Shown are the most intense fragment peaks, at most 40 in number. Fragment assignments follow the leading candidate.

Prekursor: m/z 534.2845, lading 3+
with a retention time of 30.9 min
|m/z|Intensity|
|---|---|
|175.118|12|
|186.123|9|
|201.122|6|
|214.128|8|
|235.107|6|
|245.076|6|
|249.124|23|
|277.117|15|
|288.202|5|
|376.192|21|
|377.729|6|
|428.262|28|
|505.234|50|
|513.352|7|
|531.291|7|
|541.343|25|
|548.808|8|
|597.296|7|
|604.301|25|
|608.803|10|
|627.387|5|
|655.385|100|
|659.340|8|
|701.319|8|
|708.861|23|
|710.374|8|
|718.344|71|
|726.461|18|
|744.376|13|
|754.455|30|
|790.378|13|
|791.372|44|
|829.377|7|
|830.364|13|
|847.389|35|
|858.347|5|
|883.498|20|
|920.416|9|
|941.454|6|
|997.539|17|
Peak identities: 175.12 is y1, 201.12 is internal SI, 376.19 is y3, 377.73 is b7^2, 428.26 is b4, 505.23 is y4, 513.35 is a5, 541.34 is b5, 548.81 is b10^2, 604.30 is y5, 627.39 is a6, 655.39 is b6, 701.32 is y6-NH3, 718.34 is y6, 726.46 is a7, 754.46 is b7, 829.38 is y7-H2O, 830.36 is y7-NH3, 847.39 is y7, 883.50 is b8, 997.54 is b9
Peptide candidates:
1) RLASINVENVESNR	near certain, 99%
Mods: none | Elemental formula: C65H113N23O24 | Precursor mass error: -0.8 ppm | Bond coverage: 9 of 13 | Stretches of unproven order: R1-S4, S12-N13

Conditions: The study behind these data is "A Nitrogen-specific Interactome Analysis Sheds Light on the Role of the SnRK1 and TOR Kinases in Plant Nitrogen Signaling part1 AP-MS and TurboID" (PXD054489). Origin (species): Arabidopsis thaliana. Sample conditions: strain: PSB-D cell culture; material: cell suspension culture cells. Proteolysis was carried out with trypsin. The peptides were measured on Q Exactive.